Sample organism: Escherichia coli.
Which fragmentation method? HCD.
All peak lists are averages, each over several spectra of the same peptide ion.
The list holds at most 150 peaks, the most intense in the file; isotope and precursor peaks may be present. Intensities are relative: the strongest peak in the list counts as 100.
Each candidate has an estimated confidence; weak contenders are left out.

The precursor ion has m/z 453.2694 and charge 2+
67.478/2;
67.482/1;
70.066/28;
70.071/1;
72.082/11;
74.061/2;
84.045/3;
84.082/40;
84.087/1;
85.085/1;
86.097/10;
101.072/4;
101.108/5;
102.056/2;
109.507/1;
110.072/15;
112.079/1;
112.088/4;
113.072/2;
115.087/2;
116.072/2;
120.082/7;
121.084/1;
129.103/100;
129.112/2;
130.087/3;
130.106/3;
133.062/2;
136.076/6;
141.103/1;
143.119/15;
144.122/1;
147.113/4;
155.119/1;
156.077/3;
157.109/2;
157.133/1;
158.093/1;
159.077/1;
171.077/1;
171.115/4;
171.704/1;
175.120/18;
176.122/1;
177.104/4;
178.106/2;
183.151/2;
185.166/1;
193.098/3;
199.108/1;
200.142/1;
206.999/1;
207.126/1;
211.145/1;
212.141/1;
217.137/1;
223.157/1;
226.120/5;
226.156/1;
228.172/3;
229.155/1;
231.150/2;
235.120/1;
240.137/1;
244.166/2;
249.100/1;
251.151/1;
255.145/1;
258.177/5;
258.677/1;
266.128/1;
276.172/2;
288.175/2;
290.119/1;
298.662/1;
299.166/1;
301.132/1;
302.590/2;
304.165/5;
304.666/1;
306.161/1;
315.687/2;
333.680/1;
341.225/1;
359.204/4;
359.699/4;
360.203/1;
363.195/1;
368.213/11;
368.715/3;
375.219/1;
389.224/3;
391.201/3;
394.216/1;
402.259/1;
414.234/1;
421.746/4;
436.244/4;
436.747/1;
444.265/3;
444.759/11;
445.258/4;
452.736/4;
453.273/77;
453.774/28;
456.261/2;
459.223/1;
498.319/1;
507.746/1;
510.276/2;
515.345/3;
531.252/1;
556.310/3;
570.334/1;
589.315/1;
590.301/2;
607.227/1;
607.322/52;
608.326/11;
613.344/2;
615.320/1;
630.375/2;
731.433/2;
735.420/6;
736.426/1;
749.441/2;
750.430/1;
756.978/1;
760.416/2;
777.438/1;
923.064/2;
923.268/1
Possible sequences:
- KFDLARR 0.98
Explained intensity: 37%
Backbone bonds with an ion: 5 of 6
From protein: S-(hydroxymethyl)glutathione dehydrogenase (frmA, P25437)
Protein positions: 223-229
Taxon: Escherichia coli
Peak assignments: 84.082 [Imm-K-17], 85.085 [Imm-K-17 13C], 86.097 [Imm-L/I], 101.108 [a1], 112.088 [Imm-R-17], 120.082 [Imm-F], 121.084 [Imm-F 13C], 129.112 [Imm-R], 157.109 [y1-18], 158.093 [y1-17], 175.120 [y1], 176.122 [y1 13C], 258.177 [y4^2], 258.677 [y4^2 13C], 276.172 [b2], 315.687 [y5^2], 389.224 [y6^2], 391.201 [b3], 402.259 [y3], 444.265 [p-18^2], 444.759 [p-17^2], 445.258 [p-17^2 13C], 453.273 [p^2], 453.774 [p^2 13C], 498.319 [y4-17], 515.345 [y4], 613.344 [y5-17], 630.375 [y5], 731.433 [b6], 760.416 [y6-17], 777.438 [y6]